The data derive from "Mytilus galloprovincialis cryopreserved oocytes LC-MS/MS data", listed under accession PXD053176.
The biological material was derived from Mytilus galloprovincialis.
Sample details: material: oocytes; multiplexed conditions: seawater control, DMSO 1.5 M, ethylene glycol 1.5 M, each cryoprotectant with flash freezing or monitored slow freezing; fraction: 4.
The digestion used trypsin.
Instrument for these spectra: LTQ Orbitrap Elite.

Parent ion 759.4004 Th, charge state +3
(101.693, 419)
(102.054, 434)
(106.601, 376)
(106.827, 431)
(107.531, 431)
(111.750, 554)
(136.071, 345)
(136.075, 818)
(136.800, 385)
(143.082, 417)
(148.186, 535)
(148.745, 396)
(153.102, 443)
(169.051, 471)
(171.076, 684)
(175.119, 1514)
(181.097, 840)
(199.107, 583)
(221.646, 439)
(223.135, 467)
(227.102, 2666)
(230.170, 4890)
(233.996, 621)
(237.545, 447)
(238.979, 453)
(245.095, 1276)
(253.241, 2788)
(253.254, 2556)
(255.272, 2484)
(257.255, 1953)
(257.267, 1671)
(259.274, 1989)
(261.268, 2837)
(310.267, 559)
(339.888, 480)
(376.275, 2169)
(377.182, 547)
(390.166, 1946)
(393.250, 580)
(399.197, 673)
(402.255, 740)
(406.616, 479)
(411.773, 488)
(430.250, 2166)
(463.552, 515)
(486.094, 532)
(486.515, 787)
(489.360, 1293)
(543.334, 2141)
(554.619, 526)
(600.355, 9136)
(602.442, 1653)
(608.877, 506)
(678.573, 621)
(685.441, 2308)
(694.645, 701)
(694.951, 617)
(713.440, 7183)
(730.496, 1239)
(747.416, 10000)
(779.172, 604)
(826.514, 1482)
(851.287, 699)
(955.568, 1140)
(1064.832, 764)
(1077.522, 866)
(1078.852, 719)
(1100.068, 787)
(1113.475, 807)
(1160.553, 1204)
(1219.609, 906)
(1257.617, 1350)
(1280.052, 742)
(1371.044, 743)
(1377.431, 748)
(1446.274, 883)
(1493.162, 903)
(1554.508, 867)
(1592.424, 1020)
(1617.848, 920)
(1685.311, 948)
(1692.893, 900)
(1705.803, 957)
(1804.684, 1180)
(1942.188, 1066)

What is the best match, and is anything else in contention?
[+229.1629]-EAIGLLEPM[+15.9949]TNDPVNYVR [99%]

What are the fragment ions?
747.416 is y6; 600.355 is b4; 713.440 is b5; 230.170 is tag ion; 685.441 is a5; 430.250 is b2; 543.334 is b3; 175.119 is y1; 1257.617 is y11-CH4SO; 955.568 is b7; 1077.522 is y9; 136.075 is Imm-Y; 402.255 is a2; 377.182 is internal VNY; 102.054 is Imm-E

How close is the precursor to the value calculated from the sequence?
The deviation from the calculated m/z of 759.3980 is +3.2 ppm.

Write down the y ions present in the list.
y1, y6 and y9.

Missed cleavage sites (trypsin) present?
Missed sites: 0.